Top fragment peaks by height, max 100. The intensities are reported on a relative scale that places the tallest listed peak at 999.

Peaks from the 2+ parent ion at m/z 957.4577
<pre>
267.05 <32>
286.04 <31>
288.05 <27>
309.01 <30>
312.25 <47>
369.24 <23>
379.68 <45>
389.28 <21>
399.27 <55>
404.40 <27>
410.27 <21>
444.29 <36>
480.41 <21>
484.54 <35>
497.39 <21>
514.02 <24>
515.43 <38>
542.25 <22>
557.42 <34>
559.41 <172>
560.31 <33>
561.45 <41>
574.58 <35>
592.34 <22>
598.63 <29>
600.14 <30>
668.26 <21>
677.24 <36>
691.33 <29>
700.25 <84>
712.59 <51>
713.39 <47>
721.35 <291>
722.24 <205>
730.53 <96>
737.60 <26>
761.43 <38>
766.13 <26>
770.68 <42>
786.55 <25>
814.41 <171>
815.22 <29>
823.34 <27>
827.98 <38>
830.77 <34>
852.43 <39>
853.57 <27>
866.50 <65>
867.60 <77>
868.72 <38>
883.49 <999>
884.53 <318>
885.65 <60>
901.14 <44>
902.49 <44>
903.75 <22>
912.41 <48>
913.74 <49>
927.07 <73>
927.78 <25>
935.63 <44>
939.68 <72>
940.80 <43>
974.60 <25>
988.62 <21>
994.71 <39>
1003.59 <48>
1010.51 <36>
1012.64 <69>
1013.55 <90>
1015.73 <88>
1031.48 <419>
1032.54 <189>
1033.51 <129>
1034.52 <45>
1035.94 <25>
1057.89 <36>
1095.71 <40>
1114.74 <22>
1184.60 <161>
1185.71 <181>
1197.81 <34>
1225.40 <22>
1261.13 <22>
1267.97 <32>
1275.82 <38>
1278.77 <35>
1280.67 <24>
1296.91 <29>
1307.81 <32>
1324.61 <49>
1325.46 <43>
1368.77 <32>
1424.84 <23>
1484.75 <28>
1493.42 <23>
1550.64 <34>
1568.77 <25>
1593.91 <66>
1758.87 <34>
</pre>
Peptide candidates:
#1 GGGDADTRATEPPVWTGAR [very high]
Mods: none
Formula: C80H124N26O29
Monoisotopic mass: 1912.9028 Da
Precursor error: -1.0 ppm
Share of listed intensity explained: 46%
Cleavages seen: 7 of 18
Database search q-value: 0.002
Source protein: Serine/threonine-protein phosphatase PGAM5, mitochondrial (Pgam5, A1A4A7)
Species: Mus musculus
Measured neutral mass: 1912.901 Da
Peak identities:
m/z 883.49: y8
m/z 1031.48: b11
m/z 884.53: y8+i
m/z 721.35: y13(2+)
m/z 1032.54: b11+i
m/z 814.41: y15(2+)
m/z 1184.60: y11
m/z 730.53: b8
m/z 1013.55: b11-H2O
m/z 1012.64: y9
m/z 866.50: y8-NH3
m/z 1324.61: b14
m/z 902.49: b10
m/z 1325.46: b14+i
m/z 786.55: y7
m/z 1424.84: y13-NH3

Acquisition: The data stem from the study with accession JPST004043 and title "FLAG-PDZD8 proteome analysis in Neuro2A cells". Taxon: Mus musculus. Experimental condition: strain: Neuro2A; material: anti-FLAG immunoprecipitate from whole cell extract; extract: anti-FLAG affinity purification, SDS-PAGE. The protease used was trypsin. Note that the instrument was LTQ Orbitrap. MS2 resolution: low (0.5 m/z tolerance).